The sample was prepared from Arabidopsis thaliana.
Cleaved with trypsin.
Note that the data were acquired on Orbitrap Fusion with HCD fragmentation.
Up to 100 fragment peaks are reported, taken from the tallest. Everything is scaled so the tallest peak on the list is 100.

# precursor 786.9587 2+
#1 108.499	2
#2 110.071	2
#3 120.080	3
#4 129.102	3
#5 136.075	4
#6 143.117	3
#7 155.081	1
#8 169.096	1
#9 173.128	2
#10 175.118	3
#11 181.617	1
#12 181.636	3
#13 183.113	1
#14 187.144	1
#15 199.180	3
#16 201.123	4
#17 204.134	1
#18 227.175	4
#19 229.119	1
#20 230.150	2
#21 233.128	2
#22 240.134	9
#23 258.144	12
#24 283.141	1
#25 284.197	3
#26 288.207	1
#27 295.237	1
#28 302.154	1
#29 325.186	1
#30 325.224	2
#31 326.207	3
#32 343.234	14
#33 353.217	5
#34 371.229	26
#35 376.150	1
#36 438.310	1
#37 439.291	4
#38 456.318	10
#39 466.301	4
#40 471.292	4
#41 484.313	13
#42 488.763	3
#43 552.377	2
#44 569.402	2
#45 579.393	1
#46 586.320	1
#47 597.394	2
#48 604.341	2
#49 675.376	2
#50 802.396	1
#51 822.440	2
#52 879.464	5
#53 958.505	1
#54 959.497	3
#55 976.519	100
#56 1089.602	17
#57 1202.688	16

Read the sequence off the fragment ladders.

For the precursor at m/z 786.9587 in charge state 2+, the neutral mass is 1571.903 Da.

y ions, from the C-terminus, starting at water plus a proton (19.018):
y1 175.118: +156.100 = R
y? 604.341: +429.223 = an unassigned stretch
y? 675.376: +71.035 = A
y? 822.440: +147.064 = F
y? 879.464: +57.024 = G
y? 976.519: +97.055 = P
y? 1089.602: +113.083 = L/I
y? 1202.688: +113.086 = L/I
Subtract the last y ion from the whole peptide (MH+): 370.22 = an unassigned stretch

b series, N-terminal end first, starting from the mass of a proton (1.007):
b2 201.123: +200.116 = a mass that would fit L/I + S, or T + V
b3 258.144: +57.021 = G
b4 371.229: +113.085 = L/I
b5 484.313: +113.084 = L/I
b6 597.394: +113.081 = L/I

From these steps alone: <gap 200.116>GLLLPGFA<gap 429.223>R. L stands for leucine or isoleucine, which have the same mass.

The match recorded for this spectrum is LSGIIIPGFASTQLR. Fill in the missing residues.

Gap 200.116 -> LS (200.116)
Gap 429.223 -> STQL (429.222)
Calculated mass 1571.904 Da; observed 1571.903 Da.

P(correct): 99%
Fragment annotation:
ion	m/z
y1	175.118
y5	604.341
y6	675.376
y7	822.440
y8	879.464
y9	976.519
y9^2+	488.763
y10	1089.602
y11	1202.688
b2	201.123
b3	258.144
b4	371.229
b5	484.313
b6	597.394
y9-H2O	958.505
y9-NH3	959.497
b2-H2O	183.113
b3-H2O	240.134
b4-H2O	353.217
b5-H2O	466.301
a2	173.128
a3	230.150
a4	343.234
a5	456.318
a6	569.402
int PG	155.081
int II-CO	199.180
int II	227.175
int GII	284.197
imm F	120.080